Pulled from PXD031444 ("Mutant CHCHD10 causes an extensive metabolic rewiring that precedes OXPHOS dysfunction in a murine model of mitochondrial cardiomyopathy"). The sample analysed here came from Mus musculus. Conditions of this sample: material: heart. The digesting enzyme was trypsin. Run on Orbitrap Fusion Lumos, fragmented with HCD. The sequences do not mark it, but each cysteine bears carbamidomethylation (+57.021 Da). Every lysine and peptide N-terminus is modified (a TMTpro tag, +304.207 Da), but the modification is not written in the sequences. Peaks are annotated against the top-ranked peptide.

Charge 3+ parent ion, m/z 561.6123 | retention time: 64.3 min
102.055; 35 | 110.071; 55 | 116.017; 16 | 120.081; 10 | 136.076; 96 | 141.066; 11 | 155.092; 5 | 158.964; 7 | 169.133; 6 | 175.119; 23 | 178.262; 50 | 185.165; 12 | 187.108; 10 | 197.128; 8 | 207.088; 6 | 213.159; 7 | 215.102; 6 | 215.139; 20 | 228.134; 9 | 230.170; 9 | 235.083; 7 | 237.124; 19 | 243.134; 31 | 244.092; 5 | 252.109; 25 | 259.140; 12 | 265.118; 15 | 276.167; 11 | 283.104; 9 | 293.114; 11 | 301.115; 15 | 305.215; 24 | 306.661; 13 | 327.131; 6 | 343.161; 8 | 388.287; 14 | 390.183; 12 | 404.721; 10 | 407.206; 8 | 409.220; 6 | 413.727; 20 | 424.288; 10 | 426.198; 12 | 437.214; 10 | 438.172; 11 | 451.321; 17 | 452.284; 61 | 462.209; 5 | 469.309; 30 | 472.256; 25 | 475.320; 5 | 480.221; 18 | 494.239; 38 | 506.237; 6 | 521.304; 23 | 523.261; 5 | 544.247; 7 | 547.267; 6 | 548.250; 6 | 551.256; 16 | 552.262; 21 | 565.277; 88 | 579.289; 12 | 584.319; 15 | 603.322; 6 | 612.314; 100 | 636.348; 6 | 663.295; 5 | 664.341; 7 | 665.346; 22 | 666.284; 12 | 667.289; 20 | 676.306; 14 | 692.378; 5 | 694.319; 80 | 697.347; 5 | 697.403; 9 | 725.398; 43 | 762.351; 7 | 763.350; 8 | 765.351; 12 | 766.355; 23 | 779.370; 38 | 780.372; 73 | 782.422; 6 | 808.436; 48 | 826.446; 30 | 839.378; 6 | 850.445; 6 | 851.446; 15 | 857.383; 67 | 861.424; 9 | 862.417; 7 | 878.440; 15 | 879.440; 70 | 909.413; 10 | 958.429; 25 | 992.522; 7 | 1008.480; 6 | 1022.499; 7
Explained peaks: [(175.12, "y1"), (276.17, "y2"), (407.21, "y3"), (494.24, "y4"), (565.28, "y5"), (694.32, "y6"), (857.38, "y7"), (958.43, "y8"), (452.28, "b1"), (612.31, "b2"), (725.40, "b3"), (826.45, "b4"), (259.14, "y2-NH3"), (390.18, "y3-NH3"), (547.27, "y5-H2O"), (548.25, "y5-NH3"), (676.31, "y6-H2O"), (839.38, "y7-H2O"), (808.44, "b4-H2O"), (424.29, "a1"), (584.32, "a2"), (697.40, "a3"), (197.13, "int(LT-H2O)"), (215.14, "int(LT)"), (237.12, "int(TY-CO)"), (265.12, "int(TY)"), (293.11, "int(YE)"), (102.06, "imm. E"), (120.08, "imm. F"), (136.08, "imm. Y"), (305.22, "whole tag")]
Putative peptide: FCLTYEASMTR (0.99)
PTMs: only the fixed ones
Calculated monoisotopic mass: 1681.8129 Da
Backbone bonds with an ion: 10 of 10
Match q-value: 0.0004
Order taken from the database: none